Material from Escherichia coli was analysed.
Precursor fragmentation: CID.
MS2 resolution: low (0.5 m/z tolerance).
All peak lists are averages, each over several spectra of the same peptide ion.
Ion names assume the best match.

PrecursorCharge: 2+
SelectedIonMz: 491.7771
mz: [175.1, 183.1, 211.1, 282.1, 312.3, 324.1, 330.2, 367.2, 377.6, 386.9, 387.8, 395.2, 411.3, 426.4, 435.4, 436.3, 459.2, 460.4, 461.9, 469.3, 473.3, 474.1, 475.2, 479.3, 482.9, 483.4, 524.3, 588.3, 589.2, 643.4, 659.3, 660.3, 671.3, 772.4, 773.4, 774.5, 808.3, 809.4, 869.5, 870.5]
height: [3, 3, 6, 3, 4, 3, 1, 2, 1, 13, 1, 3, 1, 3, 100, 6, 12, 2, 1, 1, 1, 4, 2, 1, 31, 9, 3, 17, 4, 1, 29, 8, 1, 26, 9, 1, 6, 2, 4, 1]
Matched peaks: 175.1 y1+ | 312.3 y2+ | 459.2 y3+ | 588.3 y4+ | 659.3 y5+ | 772.4 y6+ | 386.9 y6++ | 869.5 y7+ | 435.4 y7++ | 211.1 b2+ | 324.1 b3+ | 395.2 b4+ | 524.3 b5+ | 808.3 b7+ | 183.1 a2+ | 367.2 a4+ | 482.9 p-H2O++ | 460.4 y3+ isotope | 589.2 y4+ isotope | 660.3 y5+ isotope | 773.4 y6+ isotope | 809.4 b7+ isotope | 870.5 y7+ isotope
Match: LPLAEFHR
Est. probability: 99%
Modifications: none
Chemical formula: C46H71N13O11
Source protein: Peptidase B (pepB, P37095)
Residues whose order the peaks leave open: none